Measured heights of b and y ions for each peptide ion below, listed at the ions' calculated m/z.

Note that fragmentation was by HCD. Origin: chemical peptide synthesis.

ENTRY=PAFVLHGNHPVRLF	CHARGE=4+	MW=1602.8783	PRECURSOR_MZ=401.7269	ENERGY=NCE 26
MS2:
166.086 : 2.00 y1+, 169.097 : 11.00 b2+, 316.166 : 14.00 b3+, 316.200 : 100.00 y5++, 325.172 : 8.00 b9+++, 333.192 : 3.00 b6++, 359.530 : 11.00 y9+++, 384.729 : 4.00 y6++, 397.224 : 7.00 y10+++, 415.234 : 14.00 b4+,
418.724 : 7.00 b8++, 430.247 : 9.00 y11+++, 435.271 : 9.00 y3+, 470.262 : 20.00 y8++, 479.270 : 18.01 y12+++, 480.274 : 2.00 b13+++, 487.254 : 8.00 b9++, 502.949 : 31.01 y13+++, 528.318 : 5.00 b5+, 534.340 : 18.99 y4+,
538.791 : 43.99 y9++, 595.333 : 25.00 y10++, 631.393 : 37.01 y5+, 644.867 : 23.00 y11++, 718.401 : 2.00 y12++, 768.452 : 2.00 y6+, 836.441 : 6.00 b8+, 939.516 : 4.00 y8+

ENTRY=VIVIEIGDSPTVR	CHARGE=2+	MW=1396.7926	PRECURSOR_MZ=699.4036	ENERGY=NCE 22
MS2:
175.119 : 4.00 y1+, 213.160 : 37.01 b2+, 274.187 : 1.00 y2+, 312.228 : 43.99 b3+, 425.312 : 21.00 b4+, 472.288 : 18.01 y4+, 487.251 : 2.00 y9++, 543.793 : 8.00 y10++, 554.355 : 50.00 b5+, 559.320 : 16.00 y5+,
593.327 : 24.00 y11++, 649.869 : 2.00 y12++, 667.439 : 35.01 b6+, 674.347 : 24.00 y6+, 724.460 : 9.00 b7+, 731.368 : 100.00 y7+, 839.487 : 5.00 b8+, 844.452 : 54.00 y8+, 926.519 : 9.00 b9+, 973.495 : 50.98 y9+,
1086.579 : 35.01 y10+, 1185.647 : 22.00 y11+

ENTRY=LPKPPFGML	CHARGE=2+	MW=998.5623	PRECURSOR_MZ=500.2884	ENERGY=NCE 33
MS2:
132.102 : 23.00 y1+, 211.144 : 5.00 b2+, 263.142 : 7.00 y2+, 320.164 : 2.00 y3+, 339.239 : 3.00 b3+, 443.746 : 37.01 y8++, 564.285 : 5.00 y5+, 661.338 : 100.00 y6+, 680.413 : 3.00 b6+, 737.434 : 18.01 b7+,
789.433 : 27.00 y7+, 868.475 : 10.00 b8+, 886.486 : 35.01 y8+

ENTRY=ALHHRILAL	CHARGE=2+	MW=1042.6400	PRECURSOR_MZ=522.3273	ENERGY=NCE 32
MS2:
132.102 : 10.00 y1+, 185.128 : 8.00 b2+, 203.139 : 9.00 y2+, 308.177 : 17.00 b5++, 322.187 : 28.00 b3+, 361.737 : 8.00 y6++, 364.719 : 38.99 b6++, 421.261 : 29.00 b7++, 430.267 : 95.02 y7++, 456.780 : 20.00 b8++,
459.246 : 3.00 b4+, 486.809 : 9.00 y8++, 585.408 : 23.00 y5+, 615.347 : 8.00 b5+, 722.467 : 100.00 y6+, 728.431 : 9.00 b6+, 841.516 : 5.00 b7+, 859.526 : 29.00 y7+

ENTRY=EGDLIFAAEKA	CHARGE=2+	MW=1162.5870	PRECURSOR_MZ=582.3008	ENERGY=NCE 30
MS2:
187.071 : 3.00 b2+, 218.150 : 29.00 y2+, 302.098 : 31.01 b3+, 347.193 : 12.00 y3+, 415.182 : 16.00 b4+, 418.230 : 23.00 y4+, 489.267 : 35.01 y5+, 528.266 : 4.00 b5+, 636.335 : 100.00 y6+, 675.335 : 1.00 b6+,
749.419 : 37.01 y7+, 817.409 : 1.00 b8+, 862.503 : 8.00 y8+, 977.530 : 4.00 y9+, 1034.552 : 3.00 y10+

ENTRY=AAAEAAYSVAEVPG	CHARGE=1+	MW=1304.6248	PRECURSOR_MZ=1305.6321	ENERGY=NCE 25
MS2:
414.198 : 13.00 b5+, 485.235 : 34.01 b6+, 648.299 : 58.01 b7+, 735.331 : 28.00 b8+, 834.399 : 50.00 b9+, 905.436 : 60.01 b10+, 1034.479 : 100.00 b11+, 1133.547 : 41.99 b12+

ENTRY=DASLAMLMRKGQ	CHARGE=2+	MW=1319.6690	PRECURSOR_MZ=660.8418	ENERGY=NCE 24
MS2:
147.076 : 100.00 y1+, 274.103 : 25.00 b3+, 458.225 : 50.00 b5+, 467.752 : 25.00 y8++, 524.294 : 25.00 y9++, 567.810 : 75.00 y10++, 587.807 : 50.00 b11++, 603.328 : 75.00 y11++, 619.334 : 50.00 y5+, 732.419 : 50.00 y6+,
863.459 : 75.00 y7+, 934.496 : 75.00 y8+

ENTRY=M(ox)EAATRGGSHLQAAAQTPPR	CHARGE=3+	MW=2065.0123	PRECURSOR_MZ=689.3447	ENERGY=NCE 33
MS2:
175.119 : 6.00 y1+, 272.172 : 2.00 y2+, 277.085 : 12.00 b2+, 348.122 : 9.00 b3+, 369.224 : 30.00 y3+, 419.159 : 2.00 b4+, 439.195 : 2.00 b9++, 470.272 : 18.99 y4+, 507.725 : 85.99 b10++, 526.796 : 4.00 y10++,
564.267 : 37.01 b11++, 595.325 : 2.00 y11++, 598.331 : 29.00 y5+, 628.296 : 49.00 b12++, 663.815 : 37.99 b13++, 669.368 : 50.98 y6+, 676.308 : 2.00 b6+, 699.333 : 22.00 b14++, 734.852 : 8.00 b15++, 740.405 : 70.02 y7+,
798.881 : 6.00 b16++, 811.442 : 100.00 y8+, 824.437 : 10.00 y16++, 849.405 : 6.00 b17++, 859.956 : 16.00 y17++, 877.383 : 18.99 b9+, 895.474 : 31.01 y18++, 939.501 : 87.99 y9+, 959.996 : 9.00 y19++, 1014.442 : 21.00 b10+,
1052.585 : 22.00 y10+, 1127.526 : 7.00 b11+

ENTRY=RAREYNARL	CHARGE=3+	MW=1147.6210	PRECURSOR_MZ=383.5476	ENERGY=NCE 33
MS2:
132.102 : 18.75 y1+, 192.627 : 50.00 b3++, 228.146 : 37.50 b2+, 257.148 : 25.00 b4++, 288.203 : 12.50 y2+, 338.680 : 18.75 b5++, 359.240 : 68.75 y3+, 395.701 : 100.00 b6++, 431.220 : 81.25 b7++, 461.249 : 6.25 y7++,
473.283 : 100.00 y4+, 496.767 : 75.00 y8++, 636.346 : 37.50 y5+, 765.389 : 18.75 y6+

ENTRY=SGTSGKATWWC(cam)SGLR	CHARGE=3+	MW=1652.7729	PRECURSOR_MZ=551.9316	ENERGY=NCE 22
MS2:
145.061 : 11.00 b2+, 175.119 : 4.00 y1+, 246.108 : 13.00 b3+, 288.203 : 2.00 y2+, 296.647 : 18.01 y5++, 333.140 : 3.00 b4+, 345.224 : 9.00 y3+, 389.687 : 41.99 y6++, 432.257 : 50.98 y4+, 438.714 : 4.00 b9++,
518.257 : 9.00 b6+, 531.754 : 9.00 b10++, 592.287 : 100.00 y5+, 611.769 : 5.00 b11++, 632.816 : 2.00 y10++, 661.327 : 33.01 y11++, 690.342 : 15.00 b8+, 704.843 : 64.01 y12++, 755.367 : 34.01 y13++, 778.366 : 35.01 y6+,
783.878 : 12.00 y14++, 876.421 : 26.00 b9+, 1062.500 : 7.00 b10+

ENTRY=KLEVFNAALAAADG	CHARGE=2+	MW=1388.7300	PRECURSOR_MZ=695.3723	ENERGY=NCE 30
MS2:
191.066 : 50.00 y2+, 242.186 : 2.00 b2+, 262.103 : 18.99 y3+, 333.140 : 12.00 y4+, 371.229 : 4.00 b3+, 401.727 : 18.99 b7++, 404.178 : 9.00 y5+, 437.245 : 56.01 b8++, 470.297 : 14.00 b4+, 493.787 : 66.99 b9++,
517.262 : 7.00 y6+, 529.306 : 50.00 b10++, 564.824 : 9.00 b11++, 617.366 : 8.00 b5+, 731.409 : 6.00 b6+, 802.446 : 24.00 b7+, 873.483 : 100.00 b8+, 986.567 : 60.99 b9+, 1057.604 : 40.99 b10+, 1128.641 : 23.00 b11+,
1199.678 : 7.00 b12+